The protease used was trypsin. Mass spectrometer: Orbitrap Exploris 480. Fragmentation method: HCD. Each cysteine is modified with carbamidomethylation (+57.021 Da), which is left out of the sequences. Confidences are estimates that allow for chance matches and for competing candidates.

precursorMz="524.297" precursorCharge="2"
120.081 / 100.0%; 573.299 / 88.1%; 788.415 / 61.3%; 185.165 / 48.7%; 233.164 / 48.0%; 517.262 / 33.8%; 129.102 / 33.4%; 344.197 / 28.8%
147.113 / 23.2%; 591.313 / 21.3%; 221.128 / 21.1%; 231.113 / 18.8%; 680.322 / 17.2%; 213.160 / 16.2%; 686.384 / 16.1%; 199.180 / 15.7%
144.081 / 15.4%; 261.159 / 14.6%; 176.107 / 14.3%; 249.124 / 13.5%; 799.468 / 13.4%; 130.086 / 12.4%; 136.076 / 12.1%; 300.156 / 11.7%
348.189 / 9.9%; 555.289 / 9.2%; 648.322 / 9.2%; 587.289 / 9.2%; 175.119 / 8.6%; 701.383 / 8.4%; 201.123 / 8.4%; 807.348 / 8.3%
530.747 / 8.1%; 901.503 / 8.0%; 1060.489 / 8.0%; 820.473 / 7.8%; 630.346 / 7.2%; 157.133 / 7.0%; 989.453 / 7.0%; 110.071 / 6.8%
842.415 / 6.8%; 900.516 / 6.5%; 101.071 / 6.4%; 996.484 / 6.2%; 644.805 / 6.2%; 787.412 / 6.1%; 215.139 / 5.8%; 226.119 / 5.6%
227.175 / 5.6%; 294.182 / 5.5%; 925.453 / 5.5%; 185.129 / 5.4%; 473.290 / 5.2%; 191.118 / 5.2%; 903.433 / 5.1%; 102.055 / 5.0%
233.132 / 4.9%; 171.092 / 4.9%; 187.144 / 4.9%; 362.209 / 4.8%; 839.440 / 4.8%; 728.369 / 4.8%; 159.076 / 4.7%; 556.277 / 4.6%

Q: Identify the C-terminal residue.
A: The residue is lysine (K).

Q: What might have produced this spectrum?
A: {"FTLIPQNSK": "99%"}

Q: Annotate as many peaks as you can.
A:
147.11: y(1)
348.19: y(3)
573.30: y(5)
686.38: y(6)
799.47: y(7)
900.52: y(8)
249.12: b(2)
362.21: b(3)
129.10: y(1)-H2O
130.09: y(1)-NH3
555.29: y(5)-H2O
556.28: y(5)-NH3
231.11: b(2)-H2O
344.20: b(3)-H2O
221.13: a(2)
101.07: immonium Q
120.08: immonium F
Looks chimeric with: VLADLAM(+15.99)NHPEAFK/3 at m/z 524.60, with b(2) 213.16, y(2) 294.18, y(5) 591.31, y(6) 728.37, y(7) 842.42, y(8) 989.45, y(9) 1060.49